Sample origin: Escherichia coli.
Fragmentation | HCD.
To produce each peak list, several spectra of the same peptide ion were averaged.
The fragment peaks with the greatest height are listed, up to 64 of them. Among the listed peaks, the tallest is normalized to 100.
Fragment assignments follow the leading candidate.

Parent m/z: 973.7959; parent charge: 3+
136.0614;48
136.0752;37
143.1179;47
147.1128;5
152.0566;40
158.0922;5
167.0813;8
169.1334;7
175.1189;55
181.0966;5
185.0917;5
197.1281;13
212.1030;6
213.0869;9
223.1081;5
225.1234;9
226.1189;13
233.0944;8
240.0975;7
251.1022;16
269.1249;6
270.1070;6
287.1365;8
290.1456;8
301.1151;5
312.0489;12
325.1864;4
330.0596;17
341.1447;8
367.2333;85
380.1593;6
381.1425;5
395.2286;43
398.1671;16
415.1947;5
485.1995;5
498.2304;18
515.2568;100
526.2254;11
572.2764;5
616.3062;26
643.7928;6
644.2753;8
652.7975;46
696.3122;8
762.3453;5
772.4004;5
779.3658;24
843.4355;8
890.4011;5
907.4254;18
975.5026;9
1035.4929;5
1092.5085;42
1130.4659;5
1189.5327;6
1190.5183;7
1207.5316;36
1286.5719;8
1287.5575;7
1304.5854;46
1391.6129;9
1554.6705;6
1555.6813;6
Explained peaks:
| m/z | ion |
|---|---|
| 175.1189 | y1 |
| 290.1456 | y2 |
| 515.2568 | y4 |
| 616.3062 | y5 |
| 779.3658 | y6 |
| 907.4254 | y7 |
| 1035.4929 | y8 |
| 1092.5085 | y9 |
| 1207.5316 | y10 |
| 1304.5854 | y11 |
| 652.7975 | y11++ |
| 1391.6129 | y12 |
| 696.3122 | y12++ |
| 1554.6705 | y13 |
| 158.0922 | y1-NH3 |
| 498.2304 | y4-NH3 |
| 762.3453 | y6-NH3 |
| 890.4011 | y7-NH3 |
| 1189.5327 | y10-H2O |
| 1286.5719 | y11-H2O |
| 1287.5575 | y11-NH3 |
| 643.7928 | y11-H2O++ |
| 167.0813 | internal SP-H2O |
| 185.0917 | internal SP |
| 213.0869 | internal PN[Deamidated] |
| 223.1081 | internal YS-CO |
| 226.1189 | internal PQ |
| 233.0944 | internal YS-H2O |
| 251.1022 | internal YS |
| 270.1070 | internal PN[Deamidated]G |
| 301.1151 | internal N[Deamidated]GQ |
| 341.1447 | internal PQD |
| 398.1671 | internal PN[Deamidated]GQ |
| 526.2254 | internal PN[Deamidated]GQQ |
| 136.0752 | imm. Y |
| 1190.5183 | y10-H2O iso1 |
| 1555.6813 | y13 iso1 |
Top candidate: FGM[Oxidation]EGLFRQIGIYSPN[Deamidated]GQQYTPQDR
ID confidence: confident
Formula: C129H191N35O41S; Share of listed intensity explained: 60%; Source protein: Pyruvate dehydrogenase E1 component (aceE, P0AFG8); Location: 527-551; Stretches of unproven order: F1-I12, P22-Q23